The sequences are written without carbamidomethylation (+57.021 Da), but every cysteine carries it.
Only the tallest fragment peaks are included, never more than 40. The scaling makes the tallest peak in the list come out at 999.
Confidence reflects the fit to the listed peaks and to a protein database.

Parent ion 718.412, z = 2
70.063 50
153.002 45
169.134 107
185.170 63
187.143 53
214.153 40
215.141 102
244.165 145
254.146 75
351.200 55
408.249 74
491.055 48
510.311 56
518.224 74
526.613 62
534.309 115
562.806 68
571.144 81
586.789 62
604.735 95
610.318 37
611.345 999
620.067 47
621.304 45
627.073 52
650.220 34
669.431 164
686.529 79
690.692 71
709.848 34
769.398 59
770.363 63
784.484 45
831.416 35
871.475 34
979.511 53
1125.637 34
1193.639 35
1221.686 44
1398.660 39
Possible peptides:
1. TLPGPVSDPSKLPK - high, 90%
Mods: none; Calculated monoisotopic mass: 1434.8082 Da; Bond coverage: 4 of 13; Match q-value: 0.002; From protein: Glutamine synthetase (L484_004957, W9SA98); Neutral mass: 1434.809 Da; Residues the ladder does not order: T1-L2, P3-G4, P5-D8, P9-L12, P13-K14
Peak labels: 244.165 (y2); 669.431 (y6); 534.309 (y10^2); 1221.686 (y12); 611.345 (y12^2); 215.141 (b2); 351.200 (b4-H2O); 187.143 (a2); 70.063 (imm(P))

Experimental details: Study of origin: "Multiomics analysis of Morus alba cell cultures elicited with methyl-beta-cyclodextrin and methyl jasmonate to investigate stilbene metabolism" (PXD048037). The sample was sourced from Morus alba. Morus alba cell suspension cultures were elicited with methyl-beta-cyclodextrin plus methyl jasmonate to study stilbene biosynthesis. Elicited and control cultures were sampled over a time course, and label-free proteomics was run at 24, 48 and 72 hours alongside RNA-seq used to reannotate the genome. Proteins were cut into peptides with trypsin. Spectra from 6550 iFunnel Q-TOF LC/MS, fragmentation method CID.